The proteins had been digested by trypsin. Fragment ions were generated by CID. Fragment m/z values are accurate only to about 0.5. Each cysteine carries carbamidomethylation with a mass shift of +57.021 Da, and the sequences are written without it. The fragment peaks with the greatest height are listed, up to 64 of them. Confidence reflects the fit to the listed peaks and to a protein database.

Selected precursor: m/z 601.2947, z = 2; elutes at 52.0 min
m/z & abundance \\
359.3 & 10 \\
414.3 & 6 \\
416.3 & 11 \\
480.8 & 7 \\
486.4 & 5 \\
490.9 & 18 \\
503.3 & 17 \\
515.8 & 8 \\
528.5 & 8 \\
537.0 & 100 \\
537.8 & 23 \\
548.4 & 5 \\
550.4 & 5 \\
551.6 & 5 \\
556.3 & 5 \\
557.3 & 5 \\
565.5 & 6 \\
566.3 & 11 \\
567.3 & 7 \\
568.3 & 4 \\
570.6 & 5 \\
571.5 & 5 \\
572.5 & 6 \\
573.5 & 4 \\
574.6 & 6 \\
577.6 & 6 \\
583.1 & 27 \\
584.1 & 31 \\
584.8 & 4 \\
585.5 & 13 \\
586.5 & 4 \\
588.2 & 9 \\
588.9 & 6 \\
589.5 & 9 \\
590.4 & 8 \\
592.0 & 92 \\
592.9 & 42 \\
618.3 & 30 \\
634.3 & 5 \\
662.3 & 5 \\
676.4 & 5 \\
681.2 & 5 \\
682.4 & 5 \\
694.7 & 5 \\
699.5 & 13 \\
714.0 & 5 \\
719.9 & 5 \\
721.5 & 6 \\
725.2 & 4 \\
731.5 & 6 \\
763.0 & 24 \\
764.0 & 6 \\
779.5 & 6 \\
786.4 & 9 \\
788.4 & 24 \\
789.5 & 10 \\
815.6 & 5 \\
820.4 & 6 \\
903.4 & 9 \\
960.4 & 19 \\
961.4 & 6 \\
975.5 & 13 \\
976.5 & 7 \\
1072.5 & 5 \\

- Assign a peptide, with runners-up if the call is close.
  GALGDGLDSGPSR
Match probability: 99%
Not ruled out: none in contention

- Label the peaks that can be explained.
  359.3  y3
414.3  b5
416.3  y4
480.8  y10^2
503.3  y5
537.0  y11^2
566.3  b7-H2O
592.0  p-H2O^2
618.3  y6
699.5  b8
731.5  y7
786.4  b9
788.4  y8
789.5  y8+i
903.4  y9
960.4  y10
961.4  y10+i

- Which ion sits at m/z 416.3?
  The signal at m/z 416.3 is annotated y4: the last 4 residues (GPSR), charge 1+.

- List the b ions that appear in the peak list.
  b5, b8 and b9.

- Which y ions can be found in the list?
  y3, y4, y5, y6, y7, y8, y9, y10 and y11.

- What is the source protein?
  non-specific protein-tyrosine kinase (CGI_10014126, K1P9Y6), residues 1149 to 1161 (not unique: other genes encoding it, 2).